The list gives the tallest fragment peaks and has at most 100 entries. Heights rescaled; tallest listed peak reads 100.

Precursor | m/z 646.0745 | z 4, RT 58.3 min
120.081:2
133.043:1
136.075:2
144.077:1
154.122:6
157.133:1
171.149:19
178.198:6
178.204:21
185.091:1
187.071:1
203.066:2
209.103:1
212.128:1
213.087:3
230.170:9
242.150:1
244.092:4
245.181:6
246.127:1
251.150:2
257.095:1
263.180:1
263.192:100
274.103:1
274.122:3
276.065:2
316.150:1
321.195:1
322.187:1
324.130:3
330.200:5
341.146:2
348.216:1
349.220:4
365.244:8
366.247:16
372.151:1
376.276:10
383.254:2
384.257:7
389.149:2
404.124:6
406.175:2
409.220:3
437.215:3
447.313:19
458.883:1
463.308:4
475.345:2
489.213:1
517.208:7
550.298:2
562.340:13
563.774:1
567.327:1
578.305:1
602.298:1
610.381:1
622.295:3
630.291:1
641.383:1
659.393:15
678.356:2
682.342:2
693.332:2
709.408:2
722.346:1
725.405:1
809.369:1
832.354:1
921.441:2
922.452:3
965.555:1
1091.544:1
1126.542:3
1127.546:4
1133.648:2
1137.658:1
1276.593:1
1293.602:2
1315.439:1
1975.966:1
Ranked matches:
1. IC(cam)DQISDAVLDAHLQQDPDAK(tmt), probability 0.90
Mods: carbamidomethylation on C2 and a TMT 6/10/11-plex tag on K21 | Elemental formula: C106[13C]4H178N29[15N]O39S | Calculated monoisotopic mass: 2580.2693 Da | Bonds covered: 9 of 20 | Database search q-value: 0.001 | Source protein: S-adenosylmethionine synthase isoform type-2 (Mat2a, Q3THS6) | Protein positions: 33-53 | Species: Mus musculus | Measured neutral mass: 2580.269 Da | Stretches of unproven order: I1-C2, S6-D7, A8-D17
Labelled peaks: y1 376.276, y2 447.313, y3 562.340, y4 659.393, y4^2 330.200, b2 274.122, b3 389.149, b4 517.208, b5 630.291, b7 832.354, y4-18 641.383, y4-18^2 321.195, a2 246.127, a4 489.213, a5 602.298, int. SDA 274.103, int. ISD 316.150, int. AHL 322.187, int. DAH 324.130, int. QDP 341.146, int. QQD 372.151, int. C(cam)DQ 404.124, int. LDAH 437.215, immonium C(cam) 133.043, whole tag 230.170

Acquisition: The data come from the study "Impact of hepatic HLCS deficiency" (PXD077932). The sample was prepared from Mus musculus. The sample: run type: fraction series; material: liver; genotype: Hlcs floxed; time: 24 h fasted; tmt mix: eGFP-injected control and iCre-injected Hlcs liver knockout; fraction: 23. Protease: trypsin. Which instrument and fragmentation? Orbitrap Fusion Lumos and HCD.